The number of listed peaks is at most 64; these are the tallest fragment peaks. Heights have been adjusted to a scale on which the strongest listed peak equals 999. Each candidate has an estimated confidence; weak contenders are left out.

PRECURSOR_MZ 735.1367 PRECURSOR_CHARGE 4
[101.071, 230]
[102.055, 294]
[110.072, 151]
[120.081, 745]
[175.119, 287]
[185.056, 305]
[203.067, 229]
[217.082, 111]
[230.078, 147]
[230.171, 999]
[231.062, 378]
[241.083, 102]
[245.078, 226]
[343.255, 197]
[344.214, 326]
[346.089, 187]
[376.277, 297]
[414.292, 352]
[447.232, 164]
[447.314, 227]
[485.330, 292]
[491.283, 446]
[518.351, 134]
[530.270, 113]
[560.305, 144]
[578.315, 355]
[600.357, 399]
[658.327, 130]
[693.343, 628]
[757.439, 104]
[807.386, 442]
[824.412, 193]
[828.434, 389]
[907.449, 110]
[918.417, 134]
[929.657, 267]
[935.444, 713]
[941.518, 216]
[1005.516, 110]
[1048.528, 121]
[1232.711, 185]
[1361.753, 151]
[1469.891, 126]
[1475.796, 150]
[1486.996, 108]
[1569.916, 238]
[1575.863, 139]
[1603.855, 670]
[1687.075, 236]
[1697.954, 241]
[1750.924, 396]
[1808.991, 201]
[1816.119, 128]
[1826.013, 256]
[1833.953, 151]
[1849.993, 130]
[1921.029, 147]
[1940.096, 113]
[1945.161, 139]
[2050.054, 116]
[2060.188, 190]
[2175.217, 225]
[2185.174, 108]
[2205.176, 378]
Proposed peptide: [TMT6plex]-NFSDNQLQEGK[TMT6plex]NVIGLQM[Oxidation]GTNR 99%
PTMs: a TMT 6/10/11-plex tag on the N-terminus, a TMT 6/10/11-plex tag on K11 and oxidation on M18; Theoretical neutral mass: 2936.5180 Da; Share of listed intensity explained: 47%; Backbone bonds with an ion: 11 of 21; Protein match: Transgelin-2 (TAGLN2, P37802); Protein positions: 161-182; Organism: Homo sapiens; Precursor neutral mass: 2936.518 Da; Residues whose order the peaks leave open: Q8-N12, I14-M18, G19-N21
Peak assignments:
ion	m/z
tag ion	230.171
immonium F	120.081
b6	935.444
b4	693.343
b2	491.283
b5	807.386
y8-CH4SO	828.434
b3	578.315
b1	344.214
immonium E	102.055
y1	175.119
y15-CH4SO	1826.013
y14-CH4SO	1697.954
immonium Q	101.071
y9-CH4SO	941.518
y4	447.232
b12	1833.953
b3-H2O	560.305
b6-NH3	918.417
y6-CH4SO	658.327
b7	1048.528
y5-CH4SO	530.270
a6	907.449
y9	1005.516

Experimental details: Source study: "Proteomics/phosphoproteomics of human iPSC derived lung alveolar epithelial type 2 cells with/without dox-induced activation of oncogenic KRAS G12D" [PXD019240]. Organism of origin: Homo sapiens. Recorded for this sample: strain: iPSC line with NKX2-1 GFP and SFTPC tdTomato reporters; material: iPSC-derived alveolar epithelial type 2 cells; genotype: doxycycline-inducible KRAS G12D in AAVS1; extract: whole proteome; tmt mix: doxycycline vs vehicle. Cleavage enzyme: trypsin. Instrument of acquisition: Q Exactive HF-X. The peak lists were processed by MaxQuant, which moves fragments of known charge to their 1+ m/z.